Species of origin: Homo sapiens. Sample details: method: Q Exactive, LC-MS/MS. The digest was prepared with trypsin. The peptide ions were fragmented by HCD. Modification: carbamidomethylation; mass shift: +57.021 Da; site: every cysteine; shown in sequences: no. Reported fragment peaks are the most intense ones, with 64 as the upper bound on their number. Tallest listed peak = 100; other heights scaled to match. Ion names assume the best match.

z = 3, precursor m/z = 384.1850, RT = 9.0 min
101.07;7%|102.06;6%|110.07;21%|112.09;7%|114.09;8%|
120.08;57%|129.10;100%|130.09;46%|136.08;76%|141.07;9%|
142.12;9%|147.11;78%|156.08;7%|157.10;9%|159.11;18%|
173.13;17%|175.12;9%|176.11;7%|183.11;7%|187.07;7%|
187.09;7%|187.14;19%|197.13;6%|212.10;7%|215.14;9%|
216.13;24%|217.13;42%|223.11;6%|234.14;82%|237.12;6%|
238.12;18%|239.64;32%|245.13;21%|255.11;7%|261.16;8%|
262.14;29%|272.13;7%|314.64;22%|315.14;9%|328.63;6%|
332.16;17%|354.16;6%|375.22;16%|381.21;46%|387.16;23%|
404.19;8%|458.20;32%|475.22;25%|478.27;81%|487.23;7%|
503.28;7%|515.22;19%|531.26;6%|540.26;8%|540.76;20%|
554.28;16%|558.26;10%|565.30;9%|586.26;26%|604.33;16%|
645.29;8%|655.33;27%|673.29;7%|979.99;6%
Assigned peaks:
147.11 y1 +K
234.14 y2 +S
381.21 y3 +F
478.27 y4 +P
239.64 y4++
565.30 y5 +S
540.26 y9++
187.07 b2 +AD
458.20 b4 +RD
586.26 b5 +Q
673.29 b6 +S
129.10 y1-H2O
130.09 y1-NH3
216.13 y2-H2O
531.26 y9-H2O++
328.63 b6-NH3++
558.26 a5
645.29 a6
217.13 PF-CO internal
245.13 PF internal
272.13 DR internal
332.16 SPF internal
387.16 DRD internal
487.23 RDQS internal
515.22 DRDQ internal
101.07 imm(Q)
112.09 imm(R-NH3)
120.08 imm(F)
Candidates: {"ADRDQSPFSK": 0.99}
Modifications: none
Chemical formula: C48H75N15O18
Error: -7.2 ppm
Source protein: Peptidyl-prolyl cis-trans isomerase G (PPIG, Q13427)
Location: 682-691
Neutral mass: 1149.533 Da